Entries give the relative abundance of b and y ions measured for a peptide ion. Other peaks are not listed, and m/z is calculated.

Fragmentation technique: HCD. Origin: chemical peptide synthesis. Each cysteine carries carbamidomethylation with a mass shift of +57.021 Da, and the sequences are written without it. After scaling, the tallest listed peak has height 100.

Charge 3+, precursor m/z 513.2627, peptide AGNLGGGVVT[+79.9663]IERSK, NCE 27
#1 591.798: 100% [y11 2+]
#2 243.109: 40% [b3]
#3 648.340: 26% [y12 2+]
#4 563.287: 17% [y10 2+]
#5 733.872: 15% [y14 2+]
#6 705.361: 13% [y13 2+]
#7 129.066: 10% [b2]
#8 519.289: 10% [y4]
#9 356.193: 7% [b4]
#10 534.776: 7% [y9 2+]
#11 912.455: 7% [y7]
#12 147.113: 6% [y1]
#13 632.373: 6% [y5]
#14 813.387: 6% [y6]
#15 456.731: 4% [y7 2+]
#16 234.145: 3% [y2]
#17 390.246: 3% [y3]

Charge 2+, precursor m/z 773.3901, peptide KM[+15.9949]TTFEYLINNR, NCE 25
#1 1270.643: 100% [y10]
#2 1068.547: 56% [y8]
#3 1169.595: 56% [y9]
#4 792.436: 44% [y6]
#5 921.479: 44% [y7]
#6 1417.678: 44% [y11]
#7 276.138: 33% [b2]
#8 289.162: 33% [y2]
#9 403.205: 33% [y3]
#10 516.289: 33% [y4]
#11 629.373: 33% [y5]
#12 709.343: 22% [y11 2+]
#13 175.119: 11% [y1]

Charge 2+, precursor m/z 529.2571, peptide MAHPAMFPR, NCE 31
#1 718.370: 100% [y6]
#2 340.144: 33% [b3]
#3 428.218: 20% [y7 2+]
#4 359.689: 9% [y6 2+]
#5 621.318: 7% [y5]
#6 550.281: 3% [y4]
#7 855.429: 3% [y7]
#8 272.172: 2% [y2]
#9 463.737: 2% [y8 2+]
#10 926.466: 2% [y8]

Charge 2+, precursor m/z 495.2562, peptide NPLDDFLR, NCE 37
#1 665.325: 100% [y5]
#2 435.271: 47% [y3]
#3 778.409: 45% [y6]
#4 550.298: 36% [y4]
#5 175.119: 33% [y1]
#6 288.203: 15% [y2]
#7 438.235: 7% [y7 2+]
#8 212.103: 6% [b2]
#9 875.462: 5% [y7]
#10 325.187: 4% [b3]

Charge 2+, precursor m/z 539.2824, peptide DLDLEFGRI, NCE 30
#1 849.446: 100% [y7]
#2 621.336: 87% [y5]
#3 344.145: 64% [b3]
#4 229.118: 59% [b2]
#5 492.293: 59% [y4]
#6 734.420: 52% [y6]
#7 345.224: 18% [y3]
#8 132.102: 11% [y1]

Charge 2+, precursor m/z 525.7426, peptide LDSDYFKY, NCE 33
#1 310.176: 100% [y2]
#2 457.245: 29% [y3]
#3 182.081: 24% [y1]
#4 620.308: 20% [y4]
#5 735.335: 19% [y5]
#6 316.150: 11% [b3]
#7 229.118: 8% [b2]
#8 431.177: 7% [b4]
#9 594.241: 2% [b5]

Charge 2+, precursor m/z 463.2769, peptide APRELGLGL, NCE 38
#1 624.346: 100% [b6]
#2 132.102: 80% [y1]
#3 189.123: 74% [y2]
#4 794.452: 29% [b8]
#5 737.430: 26% [b7]
#6 325.198: 12% [b3]
#7 454.241: 12% [b4]
#8 567.325: 8% [b5]
#9 854.509: 4% [y8]
#10 757.457: 3% [y7]
#11 169.097: 2% [b2]
#12 302.207: 1% [y3]

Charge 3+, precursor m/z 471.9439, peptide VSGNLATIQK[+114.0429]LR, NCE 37
#1 658.399: 100% [y4]
#2 872.531: 78% [y6]
#3 943.568: 57% [y7]
#4 771.484: 45% [y5]
#5 530.341: 44% [y3]
#6 175.119: 39% [y1]
#7 288.203: 21% [y2]
#8 187.108: 13% [b2]
#9 471.256: 13% [b5]
#10 358.172: 8% [b4]
#11 1056.652: 8% [y8]
#12 244.129: 2% [b3]
#13 386.245: 2% [y5 2+]
#14 643.341: 1% [b7]
#15 756.425: 1% [b8]

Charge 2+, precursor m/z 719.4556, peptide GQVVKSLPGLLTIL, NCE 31
#1 979.594: 100% [b10]
#2 186.087: 78% [b2]
#3 712.435: 73% [b7]
#4 490.300: 65% [b10 2+]
#5 285.156: 59% [b3]
#6 597.366: 58% [b12 2+]
#7 245.186: 50% [y2]
#8 866.509: 37% [b9]
#9 1092.678: 30% [b11]
#10 1193.725: 28% [b12]
#11 726.476: 26% [y7]
#12 384.224: 23% [b4]
#13 546.842: 20% [b11 2+]
#14 346.234: 12% [y3]
#15 599.351: 9% [b6]
#16 433.758: 7% [b9 2+]
#17 512.319: 6% [b5]
#18 1054.687: 6% [y10]
#19 459.318: 4% [y4]
#20 1153.755: 4% [y11]
#21 809.488: 3% [b8]
#22 132.102: 2% [y1]

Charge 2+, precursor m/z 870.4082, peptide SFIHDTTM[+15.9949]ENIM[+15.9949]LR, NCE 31
#1 696.816: 100% [y11 2+]
#2 235.108: 54% [b2]
#3 485.251: 45% [b4]
#4 1255.566: 45% [y10]
#5 600.278: 43% [b5]
#6 1140.539: 26% [y9]
#7 753.358: 22% [y12 2+]
#8 175.119: 20% [y1]
#9 701.325: 16% [b6]
#10 1392.625: 15% [y11]
#11 662.365: 12% [y5]
#12 1039.491: 12% [y8]
#13 435.238: 11% [y3]
#14 791.408: 11% [y6]
#15 288.203: 9% [y2]
#16 938.443: 9% [y7]
#17 348.192: 5% [b3]
#18 802.373: 4% [b7]

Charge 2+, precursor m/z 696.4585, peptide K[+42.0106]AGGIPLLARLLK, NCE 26
#1 923.640: 100% [y8]
#2 469.277: 32% [b5]
#3 1150.767: 20% [y11]
#4 356.193: 13% [b4]
#5 242.150: 11% [b2]
#6 566.864: 8% [b11 2+]
#7 575.887: 7% [y11 2+]
#8 299.171: 6% [b3]
#9 600.419: 5% [y5]
#10 1221.804: 5% [y12]
#11 1245.804: 5% [b12]
#12 147.113: 3% [y1]
#13 623.406: 3% [b12 2+]
#14 713.503: 3% [y6]
#15 1036.724: 3% [y9]
#16 1093.746: 3% [y10]
#17 260.197: 2% [y2]
#18 462.324: 2% [y8 2+]
#19 529.382: 2% [y4]
#20 611.406: 2% [y12 2+]
#21 679.414: 2% [b7]
#22 792.498: 2% [b8]
#23 826.587: 2% [y7]
#24 1132.720: 2% [b11]

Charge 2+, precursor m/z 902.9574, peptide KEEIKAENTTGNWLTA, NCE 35
#1 191.103: 100% [y2]
#2 500.271: 82% [b4]
#3 658.328: 71% [b12 2+]
#4 387.187: 47% [b3]
#5 751.368: 43% [b13 2+]
#6 258.145: 41% [b2]
#7 628.366: 41% [b5]
#8 1315.649: 31% [b12]
#9 699.404: 29% [b6]
#10 828.446: 22% [b7]
#11 304.187: 14% [y3]
#12 942.489: 14% [b8]
#13 601.307: 12% [b11 2+]
#14 1043.537: 12% [b9]
#15 1144.584: 10% [b10]
#16 1201.606: 10% [b11]
#17 807.910: 8% [b14 2+]
#18 858.434: 8% [b15 2+]
#19 490.266: 6% [y4]
#20 522.272: 6% [b9 2+]
#21 572.796: 4% [b10 2+]

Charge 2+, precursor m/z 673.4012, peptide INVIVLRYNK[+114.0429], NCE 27
#1 906.516: 100% [y6]
#2 228.134: 90% [b2]
#3 1019.600: 85% [y7]
#4 327.203: 79% [b3]
#5 807.447: 55% [y5]
#6 1118.668: 36% [y8]
#7 694.363: 25% [y4]
#8 261.156: 19% [y1]
#9 440.287: 19% [b4]
#10 1085.647: 14% [b9]
#11 616.859: 11% [y9 2+]
#12 539.355: 10% [b5]
#13 559.838: 9% [y8 2+]
#14 375.199: 8% [y2]
#15 538.262: 8% [y3]
#16 808.540: 7% [b7]
#17 971.604: 7% [b8]
#18 1232.711: 7% [y9]
#19 510.303: 3% [y7 2+]
#20 453.761: 2% [y6 2+]
#21 652.439: 2% [b6]

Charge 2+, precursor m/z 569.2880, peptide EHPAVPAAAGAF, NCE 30
#1 422.719: 100% [b9 2+]
#2 387.201: 88% [b8 2+]
#3 451.230: 84% [b10 2+]
#4 166.086: 70% [y1]
#5 534.267: 65% [b5]
#6 773.394: 58% [b8]
#7 237.123: 27% [y2]
#8 702.357: 27% [b7]
#9 267.109: 20% [b2]
#10 844.431: 17% [b9]
#11 972.490: 17% [b11]
#12 486.749: 14% [b11 2+]
#13 435.199: 13% [b4]
#14 294.145: 9% [y3]
#15 604.309: 9% [y7]
#16 351.682: 7% [b7 2+]
#17 316.164: 6% [b6 2+]
#18 365.182: 4% [y4]